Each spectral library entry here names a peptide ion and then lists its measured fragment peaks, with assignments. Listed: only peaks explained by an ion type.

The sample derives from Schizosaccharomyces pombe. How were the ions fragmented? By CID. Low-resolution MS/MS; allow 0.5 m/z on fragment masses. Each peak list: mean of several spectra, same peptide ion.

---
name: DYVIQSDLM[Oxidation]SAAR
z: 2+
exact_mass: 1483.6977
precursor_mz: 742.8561
MZ: [251.20,279.10,378.10,404.30,491.30,545.40,551.40,554.40,603.80,619.30,664.40,706.40,779.30,866.40,867.40,934.40,976.40,994.40,995.50,1081.40,1107.50,1239.40,1310.60]
rel: [172,212,428,237,276,112,166,187,150,150,164,180,319,999,107,105,140,908,108,232,548,151,164]
label: ["a(2)","b(2)","b(3)","y(4)","b(4)","y(10)-H2O^2","y(5)","y(10)^2","y(11)^2","b(5)","y(6)","b(6)","y(7)","y(8)","y(8) isotope","b(8)","y(9)-H2O","y(9)","y(9) isotope","b(9)","y(10)","b(11)","b(12)"]
Confidence: almost certain

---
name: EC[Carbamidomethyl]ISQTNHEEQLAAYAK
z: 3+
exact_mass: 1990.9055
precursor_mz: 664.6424
MZ: [272.10,381.30,385.10,452.50,472.20,523.30,580.50,606.00,615.10,628.50,636.40,637.70,688.00,701.30,726.40,751.90,764.50,795.40,852.10,879.00]
rel: [125,72,192,125,80,225,82,62,105,72,138,404,559,138,321,106,106,999,537,83]
label: ["b(2)-H2O","y(3)","b(3)-H2O","y(4)","b(4)-H2O","y(5)","y(10)^2","b(10)-H2O^2","b(10)^2","y(11)-H2O^2","y(6)","y(11)^2","y(12)^2","b(6)-H2O","b(12)-H2O^2","y(13)^2","y(7)","y(14)^2","y(15)^2","b(15)-H2O^2"]
Confidence: almost certain

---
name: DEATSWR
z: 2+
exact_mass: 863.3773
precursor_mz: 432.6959
MZ: [175.10,217.10,245.00,298.00,316.00,343.10,399.20,448.20,549.30,550.30,602.30,620.30,621.40]
rel: [73,221,529,61,189,132,95,301,521,102,209,999,198]
label: ["y(1)","a(2)","b(2)","b(3)-H2O","b(3)","y(2)-H2O","b(4)-H2O","y(3)","y(4)","y(4) isotope","y(5)-H2O","y(5)","y(5) isotope"]
Confidence: almost certain

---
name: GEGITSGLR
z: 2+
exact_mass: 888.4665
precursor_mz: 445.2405
MZ: [159.10,187.00,244.10,288.20,329.20,339.10,343.20,345.30,357.10,432.20,433.30,436.20,527.20,533.20,534.30,545.20,646.30,703.40,704.40,715.40]
rel: [26,103,39,17,212,40,31,81,277,137,28,763,18,999,47,37,49,423,30,23]
label: ["a(2)","b(2)","b(3)","y(2)","a(4)","b(4)-H2O","y(7)-H2O^2","y(3)","b(4)","y(4)","y(4) isotope","prec-H2O^2","b(6)-H2O","y(5)","y(5) isotope","b(6)","y(6)","y(7)","y(7) isotope","b(8)"]
Confidence: almost certain